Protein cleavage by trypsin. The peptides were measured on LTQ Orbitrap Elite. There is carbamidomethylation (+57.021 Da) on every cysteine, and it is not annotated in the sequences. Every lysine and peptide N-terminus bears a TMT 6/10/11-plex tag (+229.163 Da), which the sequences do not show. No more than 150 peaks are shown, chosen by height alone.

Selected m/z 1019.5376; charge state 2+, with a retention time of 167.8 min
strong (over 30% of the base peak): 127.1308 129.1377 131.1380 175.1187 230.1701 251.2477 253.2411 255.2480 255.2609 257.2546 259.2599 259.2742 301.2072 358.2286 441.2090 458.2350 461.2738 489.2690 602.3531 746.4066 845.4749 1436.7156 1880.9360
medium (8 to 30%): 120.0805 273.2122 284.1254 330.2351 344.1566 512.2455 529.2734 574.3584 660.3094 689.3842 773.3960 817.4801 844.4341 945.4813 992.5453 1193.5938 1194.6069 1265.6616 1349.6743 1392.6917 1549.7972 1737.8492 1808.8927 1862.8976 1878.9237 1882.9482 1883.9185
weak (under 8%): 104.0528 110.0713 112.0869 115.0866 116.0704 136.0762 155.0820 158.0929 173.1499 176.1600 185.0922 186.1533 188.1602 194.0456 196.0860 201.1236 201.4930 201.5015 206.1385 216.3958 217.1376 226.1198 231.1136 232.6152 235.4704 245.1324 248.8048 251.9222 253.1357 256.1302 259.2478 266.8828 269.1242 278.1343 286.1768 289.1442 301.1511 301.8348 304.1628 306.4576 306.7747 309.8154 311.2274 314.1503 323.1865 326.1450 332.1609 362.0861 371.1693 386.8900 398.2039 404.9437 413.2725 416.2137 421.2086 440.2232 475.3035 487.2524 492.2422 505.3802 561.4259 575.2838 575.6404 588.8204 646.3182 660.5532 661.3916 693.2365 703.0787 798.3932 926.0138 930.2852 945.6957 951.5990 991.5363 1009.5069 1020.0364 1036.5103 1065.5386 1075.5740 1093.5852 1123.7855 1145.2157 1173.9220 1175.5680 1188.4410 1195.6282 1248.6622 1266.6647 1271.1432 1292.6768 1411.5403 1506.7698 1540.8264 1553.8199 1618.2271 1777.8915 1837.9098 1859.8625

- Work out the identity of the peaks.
  whole tag 230.1701
b6 746.4066
b2 358.2286
b3 489.2690
y4-NH3 441.2090
b7 845.4749
tag reporter 127.1308
tag reporter 131.1380
tag reporter 129.1377
y4 458.2350
y1 175.1187
a3 461.2738
b1 301.2072
y14 1436.7156
b4 602.3531
a7 817.4801
a1 273.2122
b8 992.5453
b5 689.3842
y13 1349.6743
y17 1737.8492
immonium F 120.0805
y6 660.3094
y15 1549.7972
y9 945.4813
y5 529.2734
y5-NH3 512.2455
y3-NH3 344.1566
a4 574.3584
y8 844.4341
int PGE 284.1254
y11 1193.5938
a2 330.2351
y7 773.3960
immonium R-NH3 112.0869
int PG 155.0820
int MLS 332.1609
a5 661.3916
int MLS-H2O 314.1503
b9-H2O 1075.5740
b9 1093.5852
y12 1292.6768
y1-NH3 158.0929
int TAI 286.1768
int ML 245.1324
int APG 226.1198
immonium M 104.0528
y2 304.1628
y4-H2O 440.2232
int FTTA 421.2086
int LS 201.1236
int ML-CO 217.1376

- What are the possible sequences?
  AGMLSGVFTTAIMAPGER
Estimated probability: 99%
Competing matches: n/a

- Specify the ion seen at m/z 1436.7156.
  The m/z 1436.7156 peak is y14, meaning the last 14 residues (SGVFTTAIMAPGER), charge 1+.

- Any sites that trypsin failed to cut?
  Count: 0.